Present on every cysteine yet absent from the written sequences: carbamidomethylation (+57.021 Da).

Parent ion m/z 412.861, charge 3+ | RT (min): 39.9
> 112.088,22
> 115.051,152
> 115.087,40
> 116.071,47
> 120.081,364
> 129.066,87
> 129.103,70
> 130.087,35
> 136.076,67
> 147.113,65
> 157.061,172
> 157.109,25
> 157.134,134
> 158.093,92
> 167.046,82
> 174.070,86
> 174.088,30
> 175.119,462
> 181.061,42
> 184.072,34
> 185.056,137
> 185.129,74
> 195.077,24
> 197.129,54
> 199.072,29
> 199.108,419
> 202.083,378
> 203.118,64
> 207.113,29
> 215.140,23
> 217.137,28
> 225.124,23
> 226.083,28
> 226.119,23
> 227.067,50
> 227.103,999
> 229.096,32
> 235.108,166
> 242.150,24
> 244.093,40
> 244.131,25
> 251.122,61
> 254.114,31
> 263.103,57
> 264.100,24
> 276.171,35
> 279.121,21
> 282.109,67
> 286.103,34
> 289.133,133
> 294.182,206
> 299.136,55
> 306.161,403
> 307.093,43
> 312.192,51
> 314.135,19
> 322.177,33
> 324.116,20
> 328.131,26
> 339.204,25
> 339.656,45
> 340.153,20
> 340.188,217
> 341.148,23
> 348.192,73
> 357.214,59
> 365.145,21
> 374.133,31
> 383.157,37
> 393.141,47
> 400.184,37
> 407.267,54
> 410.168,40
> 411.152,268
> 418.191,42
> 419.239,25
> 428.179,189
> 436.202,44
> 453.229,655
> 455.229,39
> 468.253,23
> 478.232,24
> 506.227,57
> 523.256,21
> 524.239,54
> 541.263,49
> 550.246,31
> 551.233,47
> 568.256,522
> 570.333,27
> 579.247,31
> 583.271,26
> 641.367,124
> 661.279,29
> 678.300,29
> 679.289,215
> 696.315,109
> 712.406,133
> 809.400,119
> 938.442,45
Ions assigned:
imm R-17 112.088
imm F 120.081
y1-18 157.109
y1-17 158.093
a2 174.088
y1 175.119
b2-18 184.072
b2-17 185.056
internal PE-28 199.108
b2 202.083
internal PE 227.103
internal DF-28 235.108
internal IQ 242.150
internal QD 244.093
internal DF 263.103
b3-17 282.109
y2-17 289.133
b3 299.136
y2 306.161
internal PEI-18 322.177
y5-18^2 339.656
internal PEI 340.188
internal NPE 341.148
a4 400.184
b4-18 410.168
b4-17 411.152
b4 428.179
y3-17 436.202
y3 453.229
b5-18 523.256
b5-17 524.239
b5 541.263
y4-18 550.246
y4-17 551.233
y4 568.256
internal PEIQD 583.271
y5-18 678.300
y5-17 679.289
y5 696.315
y6 809.400
y7 938.442
Candidates, best first:
* SNPEIQDFMR, probability 0.99
Mods: none; Elemental formula: C52H81N15O18S; Calculated mass: 1235.5605 Da; Explained intensity: 69%; Cleavages seen: 8 of 9; Protein: Beta-hexosaminidase subunit alpha (HEXA, P06865); Residues: 331-340; Species: Homo sapiens; Precursor neutral mass: 1235.561 Da

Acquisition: The sample was prepared from Homo sapiens. Proteolysis: trypsin. Dissociation method: HCD.